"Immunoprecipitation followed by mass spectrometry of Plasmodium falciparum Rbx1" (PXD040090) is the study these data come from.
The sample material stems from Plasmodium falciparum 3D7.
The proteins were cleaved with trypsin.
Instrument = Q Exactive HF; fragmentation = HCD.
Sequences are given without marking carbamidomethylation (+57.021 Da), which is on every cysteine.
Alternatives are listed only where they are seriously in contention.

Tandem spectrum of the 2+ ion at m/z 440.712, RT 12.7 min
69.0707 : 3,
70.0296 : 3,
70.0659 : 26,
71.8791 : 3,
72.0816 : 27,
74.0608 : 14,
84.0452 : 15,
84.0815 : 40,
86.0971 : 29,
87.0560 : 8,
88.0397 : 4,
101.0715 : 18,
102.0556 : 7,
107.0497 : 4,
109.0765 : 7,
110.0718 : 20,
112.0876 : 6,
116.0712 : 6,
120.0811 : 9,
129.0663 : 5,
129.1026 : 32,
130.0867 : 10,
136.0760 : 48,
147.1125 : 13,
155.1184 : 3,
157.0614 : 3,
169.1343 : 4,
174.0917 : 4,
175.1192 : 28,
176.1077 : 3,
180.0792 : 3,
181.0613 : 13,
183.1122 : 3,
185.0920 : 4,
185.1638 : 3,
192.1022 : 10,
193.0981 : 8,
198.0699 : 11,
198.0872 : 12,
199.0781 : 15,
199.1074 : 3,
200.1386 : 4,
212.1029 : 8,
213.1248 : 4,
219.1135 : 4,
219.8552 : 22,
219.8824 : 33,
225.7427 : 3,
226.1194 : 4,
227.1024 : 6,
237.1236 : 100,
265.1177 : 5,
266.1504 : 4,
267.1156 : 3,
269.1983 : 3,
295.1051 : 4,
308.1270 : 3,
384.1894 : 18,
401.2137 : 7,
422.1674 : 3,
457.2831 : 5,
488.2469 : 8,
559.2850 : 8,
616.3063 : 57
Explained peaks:
mz,ion
175.12,y1 +R
401.21,y3 +PE
488.25,y4 +S
559.29,y5 +A
616.31,y6 +G
265.12,b2 +TY
384.19,y3-NH3
74.06,a1
237.12,a2
70.07,imm P
84.05,imm E-H2O
102.06,imm E
112.09,imm R-NH3
136.08,imm Y
Best candidate: TYGASPER
Estimated confidence: 99%
Modified residues: none
Chemical formula: C37H57N11O14
Monoisotopic mass: 879.4086 Da
Protein's organism: Plasmodium falciparum
Order not shown by the fragments: T1-Y2, P6-E7